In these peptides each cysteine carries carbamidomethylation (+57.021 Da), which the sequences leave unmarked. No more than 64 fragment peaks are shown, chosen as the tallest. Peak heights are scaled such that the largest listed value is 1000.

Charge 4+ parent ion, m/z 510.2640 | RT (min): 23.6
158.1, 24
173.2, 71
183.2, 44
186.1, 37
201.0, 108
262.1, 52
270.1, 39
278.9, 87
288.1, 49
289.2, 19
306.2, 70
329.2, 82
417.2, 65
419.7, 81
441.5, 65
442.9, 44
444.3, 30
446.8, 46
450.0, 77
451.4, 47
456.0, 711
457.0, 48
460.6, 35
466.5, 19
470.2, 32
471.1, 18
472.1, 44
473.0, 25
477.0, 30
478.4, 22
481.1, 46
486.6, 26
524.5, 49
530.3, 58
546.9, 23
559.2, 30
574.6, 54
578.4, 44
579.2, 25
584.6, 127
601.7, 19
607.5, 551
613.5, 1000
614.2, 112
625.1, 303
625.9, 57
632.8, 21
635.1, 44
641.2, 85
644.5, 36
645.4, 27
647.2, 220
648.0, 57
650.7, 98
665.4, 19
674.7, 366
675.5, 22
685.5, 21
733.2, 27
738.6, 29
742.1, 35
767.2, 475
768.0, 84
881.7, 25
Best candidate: VTSW[Dioxidation]GQVTEHPVEVKPGR 90%
PTMs: dioxidation on W4
Formula: C89H140N26O29
Calculated mass: 2037.0280 Da
Error: -0.5 ppm
Matched intensity: 48%
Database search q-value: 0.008
Protein: Lipoprotein (MXAN_5683, Q1D0K2)
Precursor neutral mass: 2037.027 Da
Residues whose order the peaks leave open: T8-V12, V14-K15, P16-R18
Peak annotations: 329.2 y3, 278.9 y5++, 685.5 y6, 625.1 y11++, 674.7 y12++, 738.6 y13++, 767.2 y14++, 584.6 y15+++, 613.5 y16+++, 647.2 y17+++, 201.0 b2, 288.1 b3, 641.2 y17-H2O+++, 173.2 a2

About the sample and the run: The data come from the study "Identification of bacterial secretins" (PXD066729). Recorded for this sample: organism: Microcoleus autumnalis (Phormidium autumnale); material: cell envelope. For digestion, trypsin was used. Run on LTQ Orbitrap Elite, fragmented with CID. MS2 resolution: low (0.5 m/z tolerance).